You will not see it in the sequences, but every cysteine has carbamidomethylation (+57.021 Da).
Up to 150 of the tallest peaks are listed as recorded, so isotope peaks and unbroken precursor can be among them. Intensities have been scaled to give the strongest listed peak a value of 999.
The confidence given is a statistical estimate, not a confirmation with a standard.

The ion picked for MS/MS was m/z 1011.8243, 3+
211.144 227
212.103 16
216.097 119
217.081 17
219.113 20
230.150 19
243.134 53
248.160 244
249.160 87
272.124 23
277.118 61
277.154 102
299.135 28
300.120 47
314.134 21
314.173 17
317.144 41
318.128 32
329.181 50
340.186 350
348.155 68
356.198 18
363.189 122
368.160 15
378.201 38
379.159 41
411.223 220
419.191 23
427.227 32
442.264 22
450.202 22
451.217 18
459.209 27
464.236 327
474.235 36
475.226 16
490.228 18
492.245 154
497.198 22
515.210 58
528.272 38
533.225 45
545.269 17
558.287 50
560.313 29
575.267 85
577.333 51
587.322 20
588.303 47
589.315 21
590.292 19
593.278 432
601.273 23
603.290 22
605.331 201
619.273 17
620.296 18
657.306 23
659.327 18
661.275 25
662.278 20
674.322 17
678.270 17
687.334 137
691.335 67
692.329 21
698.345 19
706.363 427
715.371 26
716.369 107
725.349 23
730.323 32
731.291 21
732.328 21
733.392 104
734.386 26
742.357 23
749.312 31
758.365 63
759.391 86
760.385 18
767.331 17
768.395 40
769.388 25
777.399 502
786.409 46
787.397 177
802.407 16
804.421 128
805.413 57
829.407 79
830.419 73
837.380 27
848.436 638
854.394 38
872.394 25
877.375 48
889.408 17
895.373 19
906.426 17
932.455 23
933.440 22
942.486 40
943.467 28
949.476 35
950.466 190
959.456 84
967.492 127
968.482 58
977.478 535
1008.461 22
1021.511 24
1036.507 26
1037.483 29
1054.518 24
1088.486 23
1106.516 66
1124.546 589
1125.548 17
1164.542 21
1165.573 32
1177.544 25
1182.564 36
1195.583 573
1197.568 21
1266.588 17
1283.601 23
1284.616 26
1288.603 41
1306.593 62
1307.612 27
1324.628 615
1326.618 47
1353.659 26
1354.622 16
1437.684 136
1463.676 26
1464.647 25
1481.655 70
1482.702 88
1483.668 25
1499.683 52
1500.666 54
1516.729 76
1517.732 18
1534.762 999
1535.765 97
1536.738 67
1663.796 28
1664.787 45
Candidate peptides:
- LYTNIQAYSQTSEPIEAFEAAIETDTK	0.99
Mods: none
Elemental formula: C134H205N31O49
Monoisotopic mass: 3032.4502 Da
Intensity explained: 78%
Cleavages seen: 22 of 26
Taxon: Sordaria macrospora
Precursor neutral mass: 3032.451 Da
Residues the ladder does not order: L1-Y2, T11-S12, P14-I15, T26-K27
Peak assignments: 211.144 int. PI, 216.097 int. TN, 217.081 int. SE, 219.113 int. AF, 230.150 y2-H2O+, 243.134 int. IE, 248.160 y2+, 249.160 a2+, 272.124 int. EAA, 277.118 int. FE, 277.154 b2+, 299.135 int. SQT-H2O, 300.120 int. TSE-H2O, 314.134 int. SEP, 314.173 int. IEA, 317.144 int. SQT, 318.128 int. TSE, 329.181 int. TNI, 340.186 int. EPI, 348.155 int. EAF, 363.189 y3+, 378.201 b3+, 379.159 int. YTN, 411.223 int. PIEA, 419.191 int. AFEA, 427.227 int. NIQA, 459.209 int. IETD, 464.236 y4+, 474.235 b4-H2O+, 492.245 b4+, 575.267 y5-H2O+, 577.333 a5+, 587.322 b5-H2O+, 588.303 b5-NH3+, 593.278 y5+, 605.331 b5+, 687.334 int. PIEAFE, 706.363 y6+, 715.371 b6-H2O+, 716.369 b6-NH3+, 733.392 b6+, 759.391 y7-H2O+, 777.399 y7+, 786.409 b7-H2O+, 787.397 b7-NH3+, 804.421 b7+, 848.436 y8+, 949.476 b8-H2O+, 950.466 b8-NH3+, 959.456 y9-H2O+, 967.492 b8+, 977.478 y9+, 1036.507 b9-H2O+, 1037.483 b9-NH3+, 1054.518 b9+, 1124.546 y10+, 1125.548 y10+ isotope, 1182.564 b10+, 1195.583 y11+, 1266.588 b11-NH3+, 1324.628 y12+, 1499.683 b13+, 1534.762 y14+, 1535.765 y14+ isotope, 1663.796 y15+, 1664.787 y15+ isotope

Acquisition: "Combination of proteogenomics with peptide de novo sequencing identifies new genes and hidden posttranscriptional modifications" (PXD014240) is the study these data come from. Organism: Sordaria macrospora. Conditions of this sample: strain: R19027 (wild type); genotype: wild type; genome: PRJNA391581; material: mycelium; time: 7 days; medium: BMM liquid medium; method: trypsin digestion, pH 8. Protein cleavage by trypsin.